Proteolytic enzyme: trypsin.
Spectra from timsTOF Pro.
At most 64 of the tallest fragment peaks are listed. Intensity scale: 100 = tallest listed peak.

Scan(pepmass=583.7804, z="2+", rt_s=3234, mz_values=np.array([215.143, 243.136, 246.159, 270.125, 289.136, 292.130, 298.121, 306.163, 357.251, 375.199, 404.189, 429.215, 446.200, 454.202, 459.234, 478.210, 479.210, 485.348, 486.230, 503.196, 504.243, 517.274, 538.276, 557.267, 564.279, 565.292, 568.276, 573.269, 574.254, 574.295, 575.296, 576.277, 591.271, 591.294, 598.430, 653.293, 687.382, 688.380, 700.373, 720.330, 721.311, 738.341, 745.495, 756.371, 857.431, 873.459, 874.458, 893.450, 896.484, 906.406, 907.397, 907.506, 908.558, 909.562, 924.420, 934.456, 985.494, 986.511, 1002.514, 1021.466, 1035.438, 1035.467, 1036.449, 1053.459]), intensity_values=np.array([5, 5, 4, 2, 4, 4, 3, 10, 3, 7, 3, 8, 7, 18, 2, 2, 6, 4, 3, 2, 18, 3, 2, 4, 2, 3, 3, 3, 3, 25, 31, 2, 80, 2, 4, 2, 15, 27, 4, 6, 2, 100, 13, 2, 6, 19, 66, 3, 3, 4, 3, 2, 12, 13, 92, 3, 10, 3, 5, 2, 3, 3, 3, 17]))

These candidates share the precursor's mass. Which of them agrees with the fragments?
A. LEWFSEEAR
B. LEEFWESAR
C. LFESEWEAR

The answer is A, LEWFSEEAR.

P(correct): 0.99
Annotated peaks: 246.159 is y2 +AR, 375.199 is y3 +E, 504.243 is y4 +E, 591.271 is y5 +S, 738.341 is y6 +F, 924.420 is y7 +W, 1053.459 is y8 +E, 243.136 is b2 +LE, 429.215 is b3 +W, 576.277 is b4 +F, 486.230 is y4-H2O, 573.269 is y5-H2O, 574.254 is y5-NH3, 720.330 is y6-H2O, 721.311 is y6-NH3, 906.406 is y7-H2O, 907.397 is y7-NH3, 454.202 is y7-NH3(2+), 1035.467 is y8-H2O, 1036.449 is y8-NH3, 215.143 is a2